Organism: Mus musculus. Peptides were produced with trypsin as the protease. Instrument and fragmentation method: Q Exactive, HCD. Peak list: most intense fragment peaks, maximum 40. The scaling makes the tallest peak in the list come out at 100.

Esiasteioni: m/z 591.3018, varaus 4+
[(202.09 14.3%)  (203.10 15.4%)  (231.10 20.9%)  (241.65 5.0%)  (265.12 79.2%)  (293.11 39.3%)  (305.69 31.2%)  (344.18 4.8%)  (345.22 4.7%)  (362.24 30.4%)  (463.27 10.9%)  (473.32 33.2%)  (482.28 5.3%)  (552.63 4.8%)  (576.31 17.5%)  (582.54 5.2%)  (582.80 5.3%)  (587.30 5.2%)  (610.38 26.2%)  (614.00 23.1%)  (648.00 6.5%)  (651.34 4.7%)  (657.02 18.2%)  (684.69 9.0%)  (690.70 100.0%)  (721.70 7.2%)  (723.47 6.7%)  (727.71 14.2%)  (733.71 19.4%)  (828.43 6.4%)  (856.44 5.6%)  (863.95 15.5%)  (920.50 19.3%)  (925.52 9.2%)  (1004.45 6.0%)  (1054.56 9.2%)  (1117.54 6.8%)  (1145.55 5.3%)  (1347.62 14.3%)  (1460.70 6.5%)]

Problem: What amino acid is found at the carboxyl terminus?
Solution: Lysine, i.e. K.

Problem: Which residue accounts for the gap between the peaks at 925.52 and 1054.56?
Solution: The distance between the peaks is 129.04, which fits the residue mass of glutamate (E), 129.04.

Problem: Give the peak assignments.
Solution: 473.32 is y4, 610.38 is y5, 305.69 is y5^2, 723.47 is y6, 362.24 is y6^2, 925.52 is y8, 463.27 is y8^2, 1054.56 is y9, 828.43 is y14^2, 552.63 is y14^3, 863.95 is y15^2, 576.31 is y15^3, 920.50 is y16^2, 614.00 is y16^3, 657.02 is y17^3, 690.70 is y18^3, 733.71 is y19^3, 293.11 is b2, 265.12 is a2, 203.10 is internal-ET-28, 231.10 is internal-ET, 344.18 is internal-TEL

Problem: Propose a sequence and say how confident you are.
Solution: YETELAMRQSVESDIHGLRK
Reliability: 99%

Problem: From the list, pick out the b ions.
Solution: b2.

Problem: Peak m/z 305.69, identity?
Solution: The peak at m/z 305.69 belongs to y5^2, i.e. the last 5 residues (HGLRK), charge 2+.